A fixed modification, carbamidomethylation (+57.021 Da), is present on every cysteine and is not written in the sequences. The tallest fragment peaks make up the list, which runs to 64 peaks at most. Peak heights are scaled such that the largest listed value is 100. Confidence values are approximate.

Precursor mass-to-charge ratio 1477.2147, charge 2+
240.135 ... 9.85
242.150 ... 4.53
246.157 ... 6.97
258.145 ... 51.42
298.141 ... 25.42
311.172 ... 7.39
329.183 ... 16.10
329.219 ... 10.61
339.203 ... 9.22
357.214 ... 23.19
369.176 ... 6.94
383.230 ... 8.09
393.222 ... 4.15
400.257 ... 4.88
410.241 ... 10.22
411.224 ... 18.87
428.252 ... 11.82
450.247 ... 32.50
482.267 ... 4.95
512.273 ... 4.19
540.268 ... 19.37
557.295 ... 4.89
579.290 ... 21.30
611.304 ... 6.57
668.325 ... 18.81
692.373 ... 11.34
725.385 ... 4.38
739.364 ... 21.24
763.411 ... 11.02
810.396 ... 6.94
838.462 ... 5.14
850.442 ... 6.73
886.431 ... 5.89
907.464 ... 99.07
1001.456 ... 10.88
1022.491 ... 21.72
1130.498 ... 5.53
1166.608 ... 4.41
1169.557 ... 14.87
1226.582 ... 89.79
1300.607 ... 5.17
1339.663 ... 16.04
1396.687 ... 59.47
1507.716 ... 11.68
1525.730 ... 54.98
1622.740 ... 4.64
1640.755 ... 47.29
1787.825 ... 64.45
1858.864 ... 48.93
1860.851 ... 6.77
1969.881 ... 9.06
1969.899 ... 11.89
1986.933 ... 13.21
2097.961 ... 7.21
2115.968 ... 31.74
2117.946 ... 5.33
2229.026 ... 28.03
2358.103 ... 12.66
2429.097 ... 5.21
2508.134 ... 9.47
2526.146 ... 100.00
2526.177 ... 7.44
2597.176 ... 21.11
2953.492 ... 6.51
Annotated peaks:
  246.157 y2
  393.222 y3
  450.247 y4
  579.290 y5
  692.373 y6
  763.411 y7
  850.442 y8
  907.464 y9
  1022.491 y10
  1169.557 y11
  1226.582 y12
  1339.663 y13
  1396.687 y14
  1525.730 y15
  1640.755 y16
  1787.825 y17
  1858.864 y18
  1986.933 y19
  2115.968 y20
  2358.103 y22
  2526.177 y24
  258.145 b3
  357.214 b4
  428.252 b5
  725.385 b8
  838.462 b9
  1166.608 b12
  1507.716 y15-H2O
  1622.740 y16-H2O
  1969.899 y19-NH3
  2097.961 y20-H2O
  240.135 b3-H2O
  339.203 b4-H2O
  410.241 b5-H2O
  329.219 a4
  400.257 a5
  242.150 internal AVA
  298.141 internal PAE
  329.183 internal GSAI
  369.176 internal APAE
  411.224 internal PAEL
  540.268 internal PAELE
  668.325 internal PAELEQ
Match: SVAVAPAELEQAFDEGIGFDGSAIEGFAR 0.99
Formula: C131H197N33O45
Calculated mass: 2952.4141 Da
Backbone bonds with an ion: 24 of 28
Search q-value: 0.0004
Protein's organism: Streptomyces rimosus

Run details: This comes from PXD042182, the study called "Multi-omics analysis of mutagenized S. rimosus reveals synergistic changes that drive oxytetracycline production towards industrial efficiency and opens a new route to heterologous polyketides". The sample comes from Streptomyces rimosus subsp. rimosus. Sample details: material: cells. Enzyme: trypsin. The spectra were recorded on Q Exactive HF. Multiply charged fragments may be listed at their singly charged m/z, since the data were charge-deconvoluted.